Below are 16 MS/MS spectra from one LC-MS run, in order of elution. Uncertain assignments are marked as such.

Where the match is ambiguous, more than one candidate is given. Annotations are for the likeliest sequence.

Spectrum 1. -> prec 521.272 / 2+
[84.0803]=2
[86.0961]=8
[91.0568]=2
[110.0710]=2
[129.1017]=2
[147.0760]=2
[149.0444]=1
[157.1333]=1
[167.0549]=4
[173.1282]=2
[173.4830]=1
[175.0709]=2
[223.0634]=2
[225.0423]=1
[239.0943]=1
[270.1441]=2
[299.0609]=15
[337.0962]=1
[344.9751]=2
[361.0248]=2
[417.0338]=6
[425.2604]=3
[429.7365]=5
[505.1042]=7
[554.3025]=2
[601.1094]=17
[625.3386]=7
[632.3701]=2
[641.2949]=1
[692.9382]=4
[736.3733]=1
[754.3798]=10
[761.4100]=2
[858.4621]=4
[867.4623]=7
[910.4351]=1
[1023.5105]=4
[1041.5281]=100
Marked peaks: 425.2604 (y3 +HRL), 554.3025 (y4 +E), 625.3386 (y5 +A), 754.3798 (y6 +E), 867.4623 (y7 +L), 175.0709 (b2 +SS), 910.4351 (b8), 736.3733 (y6-H2O), 270.1441 (b3-H2O), 147.0760 (a2), 1041.5281 (precursor), 86.0961 (imm. L/I), 110.0710 (imm. H)
Leading candidate: SSLEAEHRL (prob. 99%)
Source protein: Vasculin (GPBP1, Q86WP2) | Residues: 380-388 | Stretches of unproven order: H7-R8

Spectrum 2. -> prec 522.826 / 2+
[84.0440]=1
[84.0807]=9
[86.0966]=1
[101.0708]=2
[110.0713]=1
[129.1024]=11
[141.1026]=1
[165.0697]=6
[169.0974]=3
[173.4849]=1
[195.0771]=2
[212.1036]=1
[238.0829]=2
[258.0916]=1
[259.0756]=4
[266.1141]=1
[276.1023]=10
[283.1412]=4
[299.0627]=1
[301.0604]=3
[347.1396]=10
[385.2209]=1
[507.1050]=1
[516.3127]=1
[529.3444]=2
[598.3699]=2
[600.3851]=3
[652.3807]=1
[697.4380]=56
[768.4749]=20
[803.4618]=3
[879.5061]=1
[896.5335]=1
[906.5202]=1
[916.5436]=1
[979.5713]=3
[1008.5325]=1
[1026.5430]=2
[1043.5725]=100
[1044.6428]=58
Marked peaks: 516.3127 (y4), 803.4618 (y7 +TSV), 916.5436 (y8 +L), 529.3444 (b5), 768.4749 (b7-NH3), 896.5335 (b8-NH3), 1044.6428 (precursor), 84.0440 (imm. Q-NH3), 84.0807 (imm. K-NH3), 86.0966 (imm. L/I), 101.0708 (imm. Q)
Leading candidate: KLTSVKQQL (prob. 45%); or something unlisted (prob. 55%)

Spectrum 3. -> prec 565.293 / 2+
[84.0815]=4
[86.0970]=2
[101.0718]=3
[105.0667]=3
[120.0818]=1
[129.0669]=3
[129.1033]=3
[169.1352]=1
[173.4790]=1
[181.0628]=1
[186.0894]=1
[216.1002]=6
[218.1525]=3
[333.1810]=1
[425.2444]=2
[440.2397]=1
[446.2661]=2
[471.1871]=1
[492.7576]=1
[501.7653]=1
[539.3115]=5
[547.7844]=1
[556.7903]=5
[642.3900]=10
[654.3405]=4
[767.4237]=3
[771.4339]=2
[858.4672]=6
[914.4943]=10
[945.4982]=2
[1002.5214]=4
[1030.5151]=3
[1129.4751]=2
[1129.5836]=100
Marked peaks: 539.3115 (y4), 654.3405 (y5 +D), 767.4237 (y6 +I), 914.4943 (y7 +F), 216.1002 (b2 +SQ), 1129.5836 (precursor), 86.0970 (imm. L/I), 101.0718 (imm. Q), 120.0818 (imm. F)
Leading candidate: SQFIDHQRV (prob. 95%)
Source protein: Zinc finger protein 615 (ZNF615, Q8N8J6) | Residues: 217-225 | Stretches of unproven order: S1-Q2, H6-V9

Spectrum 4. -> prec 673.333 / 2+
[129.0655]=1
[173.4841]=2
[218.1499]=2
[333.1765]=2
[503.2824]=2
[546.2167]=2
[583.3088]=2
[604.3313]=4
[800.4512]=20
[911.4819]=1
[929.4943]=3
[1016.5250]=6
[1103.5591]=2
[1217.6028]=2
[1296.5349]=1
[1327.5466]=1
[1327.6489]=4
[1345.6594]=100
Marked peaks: none
Leading candidate: unidentified

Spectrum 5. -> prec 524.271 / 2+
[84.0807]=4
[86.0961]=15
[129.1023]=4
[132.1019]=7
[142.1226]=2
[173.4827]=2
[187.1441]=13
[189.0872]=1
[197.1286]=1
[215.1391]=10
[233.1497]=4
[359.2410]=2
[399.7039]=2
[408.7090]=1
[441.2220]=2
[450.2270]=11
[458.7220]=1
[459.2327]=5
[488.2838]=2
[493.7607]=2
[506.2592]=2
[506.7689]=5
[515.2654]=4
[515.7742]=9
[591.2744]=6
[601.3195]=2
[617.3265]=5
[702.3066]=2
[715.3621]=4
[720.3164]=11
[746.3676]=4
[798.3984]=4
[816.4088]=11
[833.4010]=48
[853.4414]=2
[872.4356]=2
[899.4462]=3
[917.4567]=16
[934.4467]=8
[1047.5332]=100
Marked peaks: 132.1019 (y1 +L), 359.2410 (y3 +AR), 488.2838 (y4 +E), 617.3265 (y5 +E), 746.3676 (y6 +E), 833.4010 (y7 +S), 934.4467 (y8 +T), 215.1391 (b2 +LT), 458.7220 (b8++), 197.1286 (b2-H2O), 187.1441 (a2), 515.2654 (precursor-H2O++), 1047.5332 (precursor), 86.0961 (imm. L/I)
Leading candidate: LTSEEEARL (prob. 99%)
Source protein: L-lactate dehydrogenase A chain (LDHA, P00338) | Residues: 308-316 | Stretches of unproven order: A7-R8
Apparently also in the isolation window: KLTEENTTL (2+, m/z 524.78): 233.1497 (y2), 601.3195 (b5), 715.3621 (b6), 816.4088 (b7), 917.4567 (b8)

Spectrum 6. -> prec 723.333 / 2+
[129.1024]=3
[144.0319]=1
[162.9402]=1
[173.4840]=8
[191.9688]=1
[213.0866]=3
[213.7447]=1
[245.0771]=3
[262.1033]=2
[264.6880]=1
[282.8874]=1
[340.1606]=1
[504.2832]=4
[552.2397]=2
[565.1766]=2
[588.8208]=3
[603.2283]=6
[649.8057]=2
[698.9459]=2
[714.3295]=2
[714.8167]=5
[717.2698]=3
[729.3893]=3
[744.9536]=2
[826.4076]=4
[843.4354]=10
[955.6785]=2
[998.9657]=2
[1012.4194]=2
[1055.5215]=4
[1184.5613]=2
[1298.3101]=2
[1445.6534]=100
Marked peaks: 262.1033 (y2 +NE), 603.2283 (y5 +PDE), 717.2698 (y6 +N), 504.2832 (b4), 729.3893 (b6 +PQ), 843.4354 (b7 +N), 1055.5215 (b9 +PD), 1184.5613 (b10 +E), 649.8057 (b11++ +N), 245.0771 (y2-NH3), 826.4076 (b7-NH3), 714.3295 (precursor-H2O++), 714.8167 (precursor-NH3++), 1445.6534 (precursor), 340.1606 (int. PQN), 552.2397 (int. PQNPD)
Leading candidate: KIFDPQNPDENE (prob. 98%)
Source protein: Crk-like protein (CRKL, P46109) | Residues: 292-303 | Stretches of unproven order: K1-D4, P5-Q6, P8-D9

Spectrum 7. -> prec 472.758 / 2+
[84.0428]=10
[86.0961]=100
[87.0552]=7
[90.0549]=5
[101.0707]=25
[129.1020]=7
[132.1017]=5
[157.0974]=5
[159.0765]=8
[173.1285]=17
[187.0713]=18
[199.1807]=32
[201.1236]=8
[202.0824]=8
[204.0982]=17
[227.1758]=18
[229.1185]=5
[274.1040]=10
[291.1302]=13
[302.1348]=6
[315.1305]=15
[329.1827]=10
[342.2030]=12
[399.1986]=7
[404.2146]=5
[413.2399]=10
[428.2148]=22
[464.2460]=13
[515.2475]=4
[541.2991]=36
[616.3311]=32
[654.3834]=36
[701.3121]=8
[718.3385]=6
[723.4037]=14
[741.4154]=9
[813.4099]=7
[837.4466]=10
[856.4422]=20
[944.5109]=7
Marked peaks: 90.0549 (y1 +A), 204.0982 (y2 +N), 291.1302 (y3 +S), 404.2146 (y4 +I), 718.3385 (y7 +DAQ), 227.1758 (b2 +II), 342.2030 (b3 +D), 413.2399 (b4 +A), 541.2991 (b5 +Q), 654.3834 (b6 +I), 741.4154 (b7 +S), 187.0713 (y2-NH3), 274.1040 (y3-NH3), 515.2475 (y5-NH3), 701.3121 (y7-NH3), 813.4099 (y8-H2O), 723.4037 (b7-H2O), 837.4466 (b8-H2O), 199.1807 (a2), 464.2460 (precursor-NH3++), 944.5109 (precursor), 173.1285 (int. IS-CO), 201.1236 (int. IS), 202.0824 (int. SN), 229.1185 (int. ID), 315.1305 (int. DAQ), 329.1827 (int. QIS), 428.2148 (int. IDAQ), 86.0961 (imm. L/I), 87.0552 (imm. N), 101.0707 (imm. Q)
Leading candidate: IIDAQISNA (prob. 95%)
Source protein: Copper-transporting ATPase 1 (ATP7A, Q04656) | Residues: 1164-1172 | Stretches of unproven order: none

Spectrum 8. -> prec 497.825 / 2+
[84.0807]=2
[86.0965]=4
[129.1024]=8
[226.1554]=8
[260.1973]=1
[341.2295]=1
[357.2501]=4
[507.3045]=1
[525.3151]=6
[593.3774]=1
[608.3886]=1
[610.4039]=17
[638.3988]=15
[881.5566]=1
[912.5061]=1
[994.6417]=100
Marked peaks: 260.1973 (y2 +KL), 357.2501 (y3 +P), 341.2295 (b3 +RAL), 525.3151 (b5 +PS), 638.3988 (b6 +I), 507.3045 (b5-H2O), 610.4039 (a6), 994.6417 (precursor), 84.0807 (imm. K-NH3), 86.0965 (imm. L/I)
Leading candidate: RALPSIPKL (prob. 95%)
Source protein: Focal adhesion kinase 1 (PTK2, Q05397) | Residues: 368-376 | Stretches of unproven order: R1-L3, P4-S5, K8-L9

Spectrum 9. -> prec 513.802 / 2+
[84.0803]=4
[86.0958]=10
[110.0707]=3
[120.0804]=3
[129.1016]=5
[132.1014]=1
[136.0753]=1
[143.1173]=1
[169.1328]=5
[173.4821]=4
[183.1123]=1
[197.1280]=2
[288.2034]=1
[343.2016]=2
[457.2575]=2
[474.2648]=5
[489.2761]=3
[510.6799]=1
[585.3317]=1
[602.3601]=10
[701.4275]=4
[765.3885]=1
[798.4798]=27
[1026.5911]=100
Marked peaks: 132.1014 (y1 +L), 288.2034 (y2 +R), 474.2648 (y4 +GE), 602.3601 (y5 +K), 701.4275 (y6 +V), 798.4798 (y7 +P), 457.2575 (y8++ +D), 585.3317 (y5-NH3), 1026.5911 (precursor), 84.0803 (imm. K-NH3), 86.0958 (imm. L/I)
Leading candidate: LDPVKGERL (prob. 99%)
Source protein: Plectin (PLEC, Q15149) | Residues: 3871-3879 | Stretches of unproven order: G6-E7

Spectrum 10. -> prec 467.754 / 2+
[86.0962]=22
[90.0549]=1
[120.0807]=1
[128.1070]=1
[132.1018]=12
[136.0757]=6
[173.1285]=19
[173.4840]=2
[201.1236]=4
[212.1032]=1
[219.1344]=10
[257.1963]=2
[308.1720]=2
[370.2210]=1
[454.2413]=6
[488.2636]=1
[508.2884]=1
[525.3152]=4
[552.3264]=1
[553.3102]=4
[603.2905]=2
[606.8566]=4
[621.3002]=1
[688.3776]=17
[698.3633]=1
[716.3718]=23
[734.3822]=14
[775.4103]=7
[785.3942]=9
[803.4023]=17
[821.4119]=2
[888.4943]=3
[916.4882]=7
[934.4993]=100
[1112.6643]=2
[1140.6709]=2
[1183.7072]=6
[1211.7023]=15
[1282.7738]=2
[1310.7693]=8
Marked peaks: 132.1018 (y1 +L), 219.1344 (y2 +S), 734.3822 (y6), 201.1236 (b2 +SL), 553.3102 (b5 +KHS), 716.3718 (b6 +Y), 803.4023 (b7 +S), 698.3633 (b6-H2O), 785.3942 (b7-H2O), 173.1285 (a2), 525.3152 (a5), 688.3776 (a6), 775.4103 (a7), 934.4993 (precursor), 86.0962 (imm. L/I), 136.0757 (imm. Y)
Leading candidate: SLKHSYSL (prob. 70%); or something unlisted (prob. 30%)

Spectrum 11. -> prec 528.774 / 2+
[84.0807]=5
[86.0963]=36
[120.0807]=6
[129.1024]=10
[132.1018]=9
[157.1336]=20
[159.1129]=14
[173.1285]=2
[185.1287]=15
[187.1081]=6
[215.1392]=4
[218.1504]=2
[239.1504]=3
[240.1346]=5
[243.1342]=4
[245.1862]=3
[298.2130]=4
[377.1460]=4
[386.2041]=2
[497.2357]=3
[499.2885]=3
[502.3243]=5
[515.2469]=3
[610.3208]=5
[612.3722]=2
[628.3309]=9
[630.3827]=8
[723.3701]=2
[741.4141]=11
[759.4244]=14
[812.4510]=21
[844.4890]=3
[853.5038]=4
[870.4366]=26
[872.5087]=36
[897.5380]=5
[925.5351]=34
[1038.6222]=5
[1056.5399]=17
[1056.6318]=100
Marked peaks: 218.1504 (y2 +KA), 723.3701 (y6), 870.4366 (y7 +F), 187.1081 (b2 +SV), 159.1129 (a2), 1056.5399 (precursor), 84.0807 (imm. K-NH3), 86.0963 (imm. L/I), 120.0807 (imm. F)
Leading candidate: SVFNDLYKA (prob. 45%); or something unlisted (prob. 55%)
Apparently also in the isolation window: ALLEQKELL (2+, m/z 528.82): 132.1018 (y1), 185.1287 (b2), 245.1862 (y2), 298.2130 (b3), 502.3243 (y4), 630.3827 (y5), 759.4244 (y6), 812.4510 (b7), 872.5087 (y7), 925.5351 (b8)

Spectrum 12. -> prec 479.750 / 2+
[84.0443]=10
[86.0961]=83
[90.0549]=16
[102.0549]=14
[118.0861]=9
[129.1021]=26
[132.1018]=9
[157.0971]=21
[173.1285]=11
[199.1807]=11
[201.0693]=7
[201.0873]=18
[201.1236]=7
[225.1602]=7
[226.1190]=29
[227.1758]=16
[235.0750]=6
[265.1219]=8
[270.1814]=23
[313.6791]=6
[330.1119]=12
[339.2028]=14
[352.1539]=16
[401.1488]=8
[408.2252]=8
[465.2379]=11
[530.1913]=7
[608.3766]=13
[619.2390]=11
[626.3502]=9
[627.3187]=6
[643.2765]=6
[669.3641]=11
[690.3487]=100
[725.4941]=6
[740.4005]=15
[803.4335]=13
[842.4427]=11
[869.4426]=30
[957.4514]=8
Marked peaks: 90.0549 (y1 +A), 619.2390 (y6), 227.1758 (b2 +LL), 669.3641 (b6), 740.4005 (b7 +A), 869.4426 (b8 +E), 201.0873 (y2-H2O), 199.1807 (a2), 330.1119 (int. PCE), 401.1488 (int. PCEA), 530.1913 (int. PCEAE), 84.0443 (imm. E-H2O), 86.0961 (imm. L/I), 102.0549 (imm. E)
Leading candidate: LLLPCEAEA (prob. 90%)
Source protein: Attractin (ATRN, O75882) | Residues: 75-83 | Stretches of unproven order: P4-E6
Apparently also in the isolation window: GVLPQLSM(+15.99)V (2+, m/z 480.27): 118.0861 (y1), 157.0971 (b2), 265.1219 (y2), 270.1814 (b3), 352.1539 (y3), 465.2379 (y4), 608.3766 (b6), 690.3487 (y6), 803.4335 (y7), 842.4427 (b8)

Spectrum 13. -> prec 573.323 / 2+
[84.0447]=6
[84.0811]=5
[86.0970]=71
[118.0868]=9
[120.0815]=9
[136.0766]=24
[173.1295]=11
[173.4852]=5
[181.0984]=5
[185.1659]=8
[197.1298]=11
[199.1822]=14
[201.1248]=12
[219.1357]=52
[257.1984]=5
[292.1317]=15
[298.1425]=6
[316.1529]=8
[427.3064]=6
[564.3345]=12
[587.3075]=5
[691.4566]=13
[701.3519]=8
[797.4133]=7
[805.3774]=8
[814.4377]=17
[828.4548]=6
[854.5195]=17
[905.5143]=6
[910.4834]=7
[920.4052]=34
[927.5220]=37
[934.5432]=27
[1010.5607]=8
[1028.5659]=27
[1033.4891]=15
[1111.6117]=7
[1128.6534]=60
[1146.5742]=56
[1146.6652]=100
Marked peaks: 118.0868 (y1 +V), 219.1357 (y2 +T), 201.1248 (b2 +VT), 316.1529 (b3 +D), 587.3075 (b6 +VTA), 701.3519 (b7 +N), 814.4377 (b8 +L), 927.5220 (b9 +I), 1028.5659 (b10 +T), 298.1425 (b3-H2O), 797.4133 (b8-NH3), 1010.5607 (b10-H2O), 173.1295 (a2), 86.0970 (imm. L/I)
Leading candidate: VTDVTANLITV (prob. 95%)
Source protein: Chromobox protein homolog 2 (CBX2, Q14781) | Residues: 505-515 | Stretches of unproven order: V1-T2, V4-A6

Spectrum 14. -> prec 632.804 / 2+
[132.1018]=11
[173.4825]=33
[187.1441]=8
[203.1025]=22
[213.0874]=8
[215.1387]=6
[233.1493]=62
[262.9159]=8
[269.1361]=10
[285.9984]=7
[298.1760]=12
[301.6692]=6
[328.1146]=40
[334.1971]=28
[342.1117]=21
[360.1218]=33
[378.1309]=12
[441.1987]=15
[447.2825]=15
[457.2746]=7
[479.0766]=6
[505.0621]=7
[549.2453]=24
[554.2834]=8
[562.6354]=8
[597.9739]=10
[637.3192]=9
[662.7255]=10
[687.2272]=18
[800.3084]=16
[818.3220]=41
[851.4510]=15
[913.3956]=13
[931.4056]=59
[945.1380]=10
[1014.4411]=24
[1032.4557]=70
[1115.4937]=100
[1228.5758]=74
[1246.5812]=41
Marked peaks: 132.1018 (y1 +L), 233.1493 (y2 +T), 334.1971 (y3 +T), 447.2825 (y4 +L), 378.1309 (b3 +ETM(+15.99)), 818.3220 (b7), 931.4056 (b8 +L), 1032.4557 (b9 +T), 215.1387 (y2-H2O), 213.0874 (b2-H2O), 360.1218 (b3-H2O), 687.2272 (b6-H2O), 800.3084 (b7-H2O), 913.3956 (b8-H2O), 1014.4411 (b9-H2O), 1115.4937 (b10-H2O), 203.1025 (a2), 328.1146 (int. PDD), 441.1987 (int. PDDL), 554.2834 (int. PDDLL)
Leading candidate: ETM(+15.99)PDDLLTTL (prob. 98%)
Source protein: Cyclic AMP-dependent transcription factor ATF-4 (ATF4, P18848) | Residues: 106-116 | Stretches of unproven order: E1-M3, P4-L7

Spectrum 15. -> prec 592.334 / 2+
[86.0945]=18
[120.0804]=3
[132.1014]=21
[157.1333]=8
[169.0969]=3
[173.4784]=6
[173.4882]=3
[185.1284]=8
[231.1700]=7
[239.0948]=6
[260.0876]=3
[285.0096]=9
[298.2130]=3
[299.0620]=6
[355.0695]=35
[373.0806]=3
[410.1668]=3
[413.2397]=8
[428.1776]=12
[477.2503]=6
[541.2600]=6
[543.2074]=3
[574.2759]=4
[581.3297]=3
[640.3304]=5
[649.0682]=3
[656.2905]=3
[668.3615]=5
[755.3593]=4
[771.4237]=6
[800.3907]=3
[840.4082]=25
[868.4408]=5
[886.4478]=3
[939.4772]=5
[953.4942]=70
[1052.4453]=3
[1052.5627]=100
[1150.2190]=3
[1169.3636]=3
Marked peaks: none
Leading candidate: unknown

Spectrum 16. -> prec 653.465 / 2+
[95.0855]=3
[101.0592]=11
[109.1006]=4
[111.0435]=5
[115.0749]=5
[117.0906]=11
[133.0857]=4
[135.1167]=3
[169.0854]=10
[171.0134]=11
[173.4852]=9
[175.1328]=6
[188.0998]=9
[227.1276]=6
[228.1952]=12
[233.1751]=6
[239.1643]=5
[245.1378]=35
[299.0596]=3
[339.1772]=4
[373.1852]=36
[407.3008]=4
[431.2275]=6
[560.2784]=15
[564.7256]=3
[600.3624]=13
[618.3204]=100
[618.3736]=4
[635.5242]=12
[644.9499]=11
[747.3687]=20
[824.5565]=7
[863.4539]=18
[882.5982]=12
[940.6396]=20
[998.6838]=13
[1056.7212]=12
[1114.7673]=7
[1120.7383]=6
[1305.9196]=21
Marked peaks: none
Leading candidate: no reliable match

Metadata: The sample is from Homo sapiens. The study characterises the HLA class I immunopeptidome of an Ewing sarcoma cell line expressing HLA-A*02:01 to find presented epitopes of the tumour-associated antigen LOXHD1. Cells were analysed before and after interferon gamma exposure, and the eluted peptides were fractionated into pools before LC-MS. The peptides were not produced by a protease digestion step. Instrument: Orbitrap Fusion.